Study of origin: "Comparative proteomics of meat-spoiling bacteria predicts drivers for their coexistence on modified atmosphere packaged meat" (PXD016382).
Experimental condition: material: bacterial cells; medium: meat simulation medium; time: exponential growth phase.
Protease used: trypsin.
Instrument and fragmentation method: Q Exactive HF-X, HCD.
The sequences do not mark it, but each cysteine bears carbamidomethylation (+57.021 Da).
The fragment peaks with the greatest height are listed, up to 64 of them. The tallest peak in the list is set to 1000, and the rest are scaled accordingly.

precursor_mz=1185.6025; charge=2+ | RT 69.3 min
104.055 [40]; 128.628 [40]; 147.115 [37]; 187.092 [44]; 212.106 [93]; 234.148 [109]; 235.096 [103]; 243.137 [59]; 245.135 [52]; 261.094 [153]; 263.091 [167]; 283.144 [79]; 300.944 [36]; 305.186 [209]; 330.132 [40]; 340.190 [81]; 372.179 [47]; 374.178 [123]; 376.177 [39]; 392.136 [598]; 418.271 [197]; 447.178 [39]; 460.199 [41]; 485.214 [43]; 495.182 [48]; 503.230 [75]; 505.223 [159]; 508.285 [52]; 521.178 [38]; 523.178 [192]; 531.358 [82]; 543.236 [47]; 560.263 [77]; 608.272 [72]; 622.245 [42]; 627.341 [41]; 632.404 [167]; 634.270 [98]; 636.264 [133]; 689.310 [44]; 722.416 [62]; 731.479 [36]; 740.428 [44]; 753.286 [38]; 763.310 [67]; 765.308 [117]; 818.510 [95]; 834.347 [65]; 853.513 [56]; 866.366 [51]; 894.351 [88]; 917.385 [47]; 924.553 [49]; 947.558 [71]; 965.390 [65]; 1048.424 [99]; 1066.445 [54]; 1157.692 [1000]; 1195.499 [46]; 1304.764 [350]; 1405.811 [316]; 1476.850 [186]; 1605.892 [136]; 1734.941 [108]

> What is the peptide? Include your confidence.
MMEMLEEATFPIESVTLLASK
Reliability: high, 99%

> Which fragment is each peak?
imm(M) 104.055, y1+ 147.115, y2+ 234.148, a2+ 235.096, int. LE 243.137, int. ML 245.135, int. ME 261.094, b2+ 263.091, y3+ 305.186, int. EEA 330.132, int. PIE 340.190, int. LEE 372.179, int. EML 374.178, b3+ 392.136, y4+ 418.271, a4+ 495.182, int. MEML 505.223, b4+ 523.178, y5+ 531.358, a5+ 608.272, int. PIESVT 627.341, y6+ 632.404, b5+ 636.264, y7+ 731.479, b6+ 765.308, y8+ 818.510, b7+ 894.351, y9+ 947.558, b8+ 965.390, b9-H2O+ 1048.424, b9+ 1066.445, y11+ 1157.692, b10-H2O+ 1195.499, y12+ 1304.764, y13+ 1405.811, y14+ 1476.850, y15+ 1605.892, y16+ 1734.941

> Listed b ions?
b2, b3, b4, b5, b6, b7, b8 and b9.

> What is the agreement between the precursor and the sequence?
From the calculated m/z, 1185.5857, an error of +14.2 ppm follows.

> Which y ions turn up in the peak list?
y1, y2, y3, y4, y5, y6, y7, y8, y9, y11, y12, y13, y14, y15 and y16.

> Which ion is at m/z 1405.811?
You are looking at y13+ at m/z 1405.811, which corresponds to the last 13 residues (TFPIESVTLLASK), charge 1+.